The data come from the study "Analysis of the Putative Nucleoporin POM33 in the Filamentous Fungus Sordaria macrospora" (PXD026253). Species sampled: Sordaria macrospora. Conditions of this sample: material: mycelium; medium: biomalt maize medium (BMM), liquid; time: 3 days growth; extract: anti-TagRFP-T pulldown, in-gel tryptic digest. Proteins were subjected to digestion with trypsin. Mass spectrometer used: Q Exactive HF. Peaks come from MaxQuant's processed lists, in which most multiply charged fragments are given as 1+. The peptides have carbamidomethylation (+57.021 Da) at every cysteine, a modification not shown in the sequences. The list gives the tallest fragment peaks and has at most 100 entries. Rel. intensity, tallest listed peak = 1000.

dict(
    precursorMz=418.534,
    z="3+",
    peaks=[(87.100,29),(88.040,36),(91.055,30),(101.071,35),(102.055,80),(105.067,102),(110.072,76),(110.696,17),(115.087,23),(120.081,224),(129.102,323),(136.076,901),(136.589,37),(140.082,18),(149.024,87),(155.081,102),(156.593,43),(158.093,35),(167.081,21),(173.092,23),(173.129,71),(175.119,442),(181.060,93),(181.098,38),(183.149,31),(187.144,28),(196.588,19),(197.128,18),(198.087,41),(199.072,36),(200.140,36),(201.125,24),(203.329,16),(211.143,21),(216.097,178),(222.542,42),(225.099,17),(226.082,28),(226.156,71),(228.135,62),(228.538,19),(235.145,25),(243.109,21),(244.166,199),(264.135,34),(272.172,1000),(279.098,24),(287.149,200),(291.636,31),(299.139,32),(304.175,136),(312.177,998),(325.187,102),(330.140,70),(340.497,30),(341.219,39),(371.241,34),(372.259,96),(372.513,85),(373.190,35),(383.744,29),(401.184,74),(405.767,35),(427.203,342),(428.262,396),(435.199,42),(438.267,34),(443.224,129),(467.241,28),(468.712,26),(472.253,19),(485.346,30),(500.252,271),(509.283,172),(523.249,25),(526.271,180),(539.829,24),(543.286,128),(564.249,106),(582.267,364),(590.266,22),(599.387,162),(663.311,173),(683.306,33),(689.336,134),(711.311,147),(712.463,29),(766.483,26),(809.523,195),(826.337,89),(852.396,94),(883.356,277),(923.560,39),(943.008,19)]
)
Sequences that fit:
  FRYDEDGVPR - very strong, 99%
Calculated monoisotopic mass: 1252.5836 Da
Source protein: GB1/RHD3-type G domain-containing protein (SEY1, A0A8S8ZF01)
Protein positions: 621-630
Species: Sordaria macrospora
Order not fixed by the main ion series: F1-R2
Annotated peaks: immonium D (88.040), immonium E (102.055), immonium F (120.081), immonium Y (136.076), y2 2+ (136.589), y1-NH3 (158.093), y1 (175.119), internal-VP (197.128), y2 (272.172), internal-YD (279.098), b2-NH3 (287.149), b4 2+ (291.636), b2 (304.175), y3 (371.241), y4 (428.262), internal-RYD (435.199), b3 (467.241), y5 (543.286), b4-H2O (564.249), b4 (582.267), b5 (711.311), b6 (826.337), b7 (883.356)